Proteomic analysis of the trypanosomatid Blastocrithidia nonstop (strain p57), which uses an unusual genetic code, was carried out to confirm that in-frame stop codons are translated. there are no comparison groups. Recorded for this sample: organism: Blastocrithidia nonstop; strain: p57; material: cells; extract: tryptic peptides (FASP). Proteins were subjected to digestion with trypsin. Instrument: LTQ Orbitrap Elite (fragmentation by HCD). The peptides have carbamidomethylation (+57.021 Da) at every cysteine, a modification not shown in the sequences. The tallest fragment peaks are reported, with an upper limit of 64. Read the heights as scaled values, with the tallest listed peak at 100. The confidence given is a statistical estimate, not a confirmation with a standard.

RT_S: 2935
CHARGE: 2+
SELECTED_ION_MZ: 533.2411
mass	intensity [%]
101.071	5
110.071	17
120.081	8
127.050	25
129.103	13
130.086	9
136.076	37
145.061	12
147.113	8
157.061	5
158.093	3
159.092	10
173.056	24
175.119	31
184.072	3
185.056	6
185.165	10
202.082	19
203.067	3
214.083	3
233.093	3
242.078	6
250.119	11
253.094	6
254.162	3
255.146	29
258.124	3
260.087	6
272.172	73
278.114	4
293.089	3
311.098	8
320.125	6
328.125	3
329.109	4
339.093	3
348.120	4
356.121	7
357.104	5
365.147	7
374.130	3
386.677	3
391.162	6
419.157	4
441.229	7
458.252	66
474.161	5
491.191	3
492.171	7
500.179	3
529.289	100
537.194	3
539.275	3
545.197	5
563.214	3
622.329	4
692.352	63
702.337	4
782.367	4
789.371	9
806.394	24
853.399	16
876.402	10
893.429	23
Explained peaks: 136.08 -> immonium Y, 145.06 -> a2, 158.09 -> y1-NH3, 159.09 -> immonium W, 173.06 -> b2, 175.12 -> y1, 184.07 -> internal-SN-H2O, 185.06 -> internal-DS-H2O, 202.08 -> internal-SN, 203.07 -> internal-DS, 242.08 -> b3-H2O, 250.12 -> internal-NY-CO, 254.16 -> y2-H2O, 255.15 -> y2-NH3, 258.12 -> internal-AW, 260.09 -> b3, 272.17 -> y2, 278.11 -> internal-NY, 356.12 -> b4-H2O, 357.10 -> b4-NH3, 365.15 -> internal-SNY, 374.13 -> b4, 441.23 -> y3-NH3, 458.25 -> y3, 529.29 -> y4, 537.19 -> b5, 692.35 -> y5, 789.37 -> y6-NH3, 806.39 -> y6, 876.40 -> y7-NH3, 893.43 -> y7
Possible sequences:
#1 GDSNYAWPR	99%
Mods: none; Bonds covered: 7 of 8; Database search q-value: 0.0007